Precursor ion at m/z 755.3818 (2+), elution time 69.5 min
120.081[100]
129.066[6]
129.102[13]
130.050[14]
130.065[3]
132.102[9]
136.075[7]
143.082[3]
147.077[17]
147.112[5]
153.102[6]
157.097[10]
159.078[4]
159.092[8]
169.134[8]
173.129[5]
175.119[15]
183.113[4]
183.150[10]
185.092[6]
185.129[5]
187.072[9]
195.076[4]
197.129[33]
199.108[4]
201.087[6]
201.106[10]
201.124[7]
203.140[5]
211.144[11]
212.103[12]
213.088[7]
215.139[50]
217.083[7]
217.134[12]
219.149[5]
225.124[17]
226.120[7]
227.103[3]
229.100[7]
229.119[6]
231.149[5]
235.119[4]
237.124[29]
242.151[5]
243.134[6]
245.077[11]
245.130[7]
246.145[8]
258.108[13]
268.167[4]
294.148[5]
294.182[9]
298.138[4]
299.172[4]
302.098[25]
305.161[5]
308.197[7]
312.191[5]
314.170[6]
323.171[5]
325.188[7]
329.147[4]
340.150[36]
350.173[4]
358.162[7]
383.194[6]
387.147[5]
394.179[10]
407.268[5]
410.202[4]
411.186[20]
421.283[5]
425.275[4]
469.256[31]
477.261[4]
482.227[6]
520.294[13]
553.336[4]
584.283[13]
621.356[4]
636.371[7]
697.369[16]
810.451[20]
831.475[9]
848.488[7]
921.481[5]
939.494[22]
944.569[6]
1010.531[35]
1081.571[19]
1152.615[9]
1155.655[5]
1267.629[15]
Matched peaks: 175.119 is y1 +R; 469.256 is y3 +FF; 584.283 is y4 +D; 697.369 is y5 +I; 810.451 is y6 +L; 939.494 is y7 +E; 1010.531 is y8 +A; 1081.571 is y9 +A; 1152.615 is y10 +A; 1267.629 is y11 +D; 243.134 is b2 +EI; 358.162 is b3 +D; 305.161 is y2-NH3; 921.481 is y7-H2O; 225.124 is b2-H2O; 340.150 is b3-H2O; 411.186 is b4-H2O; 482.227 is b5-H2O; 215.139 is a2; 143.082 is internal-AA; 159.078 is internal-DA-CO; 187.072 is internal-DA; 201.087 is internal-AE; 201.124 is internal-ID-CO; 229.119 is internal-ID; 258.108 is internal-DAA; 314.170 is internal-AEL; 329.147 is internal-DAAA; 120.081 is imm. F
Peptide call: EIDAAAELIDFFR - 99%
Molecular formula: C69H104N16O22
Precursor error: -1.4 ppm
Bonds covered: 10 of 12
Protein match: Delta-1-pyrroline-5-carboxylate dehydrogenase, mitochondrial (Aldh4a1, Q8CHT0)
Location: 158-170
Organism: Mus musculus
Order not fixed by the main ion series: E1-I2

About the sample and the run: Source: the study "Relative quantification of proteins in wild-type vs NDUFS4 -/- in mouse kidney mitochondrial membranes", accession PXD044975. organism=Mus musculus. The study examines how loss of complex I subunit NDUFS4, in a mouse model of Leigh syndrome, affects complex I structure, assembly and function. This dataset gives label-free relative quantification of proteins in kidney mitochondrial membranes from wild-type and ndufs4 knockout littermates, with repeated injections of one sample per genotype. Sample details: material: kidney mitochondrial membranes; genotype: wild type; health: healthy; time: age 4-5 weeks. Cleaved with trypsin. Note that the data were acquired on Q Exactive HF with HCD fragmentation.